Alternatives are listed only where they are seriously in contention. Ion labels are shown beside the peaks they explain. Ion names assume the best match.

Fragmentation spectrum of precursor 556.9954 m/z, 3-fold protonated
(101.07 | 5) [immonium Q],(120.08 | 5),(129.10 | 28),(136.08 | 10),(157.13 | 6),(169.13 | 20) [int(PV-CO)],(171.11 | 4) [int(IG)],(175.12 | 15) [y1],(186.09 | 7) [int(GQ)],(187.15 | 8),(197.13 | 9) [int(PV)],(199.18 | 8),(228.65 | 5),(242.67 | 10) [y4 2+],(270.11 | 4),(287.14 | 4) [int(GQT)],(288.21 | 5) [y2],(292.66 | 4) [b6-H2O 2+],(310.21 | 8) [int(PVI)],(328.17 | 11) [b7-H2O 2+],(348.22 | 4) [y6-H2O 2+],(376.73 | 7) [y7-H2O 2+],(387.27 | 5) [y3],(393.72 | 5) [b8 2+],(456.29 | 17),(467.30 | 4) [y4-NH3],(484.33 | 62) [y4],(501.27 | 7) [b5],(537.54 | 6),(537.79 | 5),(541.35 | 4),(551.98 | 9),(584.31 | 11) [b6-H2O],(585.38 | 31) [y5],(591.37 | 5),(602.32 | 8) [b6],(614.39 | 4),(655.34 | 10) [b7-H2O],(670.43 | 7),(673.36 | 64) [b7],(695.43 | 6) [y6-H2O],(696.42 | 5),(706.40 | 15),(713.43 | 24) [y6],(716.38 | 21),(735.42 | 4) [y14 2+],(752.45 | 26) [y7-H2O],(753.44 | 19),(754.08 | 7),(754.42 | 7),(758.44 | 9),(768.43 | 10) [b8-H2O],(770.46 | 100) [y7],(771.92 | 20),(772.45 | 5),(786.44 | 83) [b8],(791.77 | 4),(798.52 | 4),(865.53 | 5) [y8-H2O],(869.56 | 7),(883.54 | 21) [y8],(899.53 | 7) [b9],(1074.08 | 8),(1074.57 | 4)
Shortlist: {"KADSVTALIGQTPVIR": "near certain, 99%"}
PTMs: none
Chemical formula: C73H129N21O23
Calculated mass: 1667.9570 Da
Precursor mass error: +4.4 ppm
Matched intensity: 70%
Cleavages seen: 12 of 15
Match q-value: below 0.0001
Protein match: Cysteine synthase (DEACI_2343, A0A8S0XBV4)
Protein positions: 6-21
Taxon: Acididesulfobacillus acetoxydans
Observed mass: 1667.964 Da

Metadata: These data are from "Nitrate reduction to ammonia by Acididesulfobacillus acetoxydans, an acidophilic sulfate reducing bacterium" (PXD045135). Sample species: Acididesulfobacillus acetoxydans. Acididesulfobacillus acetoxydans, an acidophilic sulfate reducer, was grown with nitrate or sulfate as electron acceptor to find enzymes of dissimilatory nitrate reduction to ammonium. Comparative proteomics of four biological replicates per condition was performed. The sample: strain: DSM 29876; material: cells; medium: anoxic basal medium with glycerol and yeast extract; time: mid-exponential phase; treatment: sulfate as electron acceptor (20 mM sulfate). The enzyme used for digestion was trypsin. MS instrument: Orbitrap Exploris 480 | fragmentation: HCD.